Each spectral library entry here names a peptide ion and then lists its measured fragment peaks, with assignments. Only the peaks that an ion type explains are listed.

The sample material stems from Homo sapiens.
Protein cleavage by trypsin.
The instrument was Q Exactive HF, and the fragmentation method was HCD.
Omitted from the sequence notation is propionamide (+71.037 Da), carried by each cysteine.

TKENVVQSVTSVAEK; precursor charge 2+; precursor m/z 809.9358
• 129.102,0.84 [y(1)-H2O]
• 130.086,0.12 [y(1)-NH3]
• 147.112,0.30 [y(1)]
• 212.139,0.06 [b(2)-H2O]
• 230.149,0.37 [b(2)]
• 258.144,0.16 [y(2)-H2O]
• 276.154,0.14 [y(2)]
• 341.183,0.09 [b(3)-H2O]
• 343.158,0.18 [internal ENV]
• 347.191,0.32 [y(3)]
• 359.191,0.31 [b(3)]
• 446.256,0.08 [y(4)]
• 456.207,0.12 [b(4)-NH3]
• 473.234,0.06 [b(4)]
• 533.292,0.16 [y(5)]
• 544.307,0.13 [a(5)]
• 554.293,0.12 [b(5)-H2O]
• 555.280,0.13 [b(5)-NH3]
• 572.304,0.36 [b(5)]
• 634.336,0.34 [y(6)]
• 671.374,0.18 [b(6)]
• 733.408,0.09 [y(7)]
• 759.412,0.06 [y(14)++]
• 799.426,0.05 [b(7)]
• 801.423,0.19 [parent-NH3++]
• 820.437,0.43 [y(8)]
• 931.462,0.16 [y(9)-NH3]
• 948.492,0.47 [y(9)]
• 985.520,0.05 [b(9)]
• 1047.564,1.00 [y(10)]
• 1146.627,0.18 [y(11)]
• 1260.684,0.24 [y(12)]
• 1261.678,0.24 [y(12) 13C]
• 1389.715,0.45 [y(13)]
Estimated confidence: 99%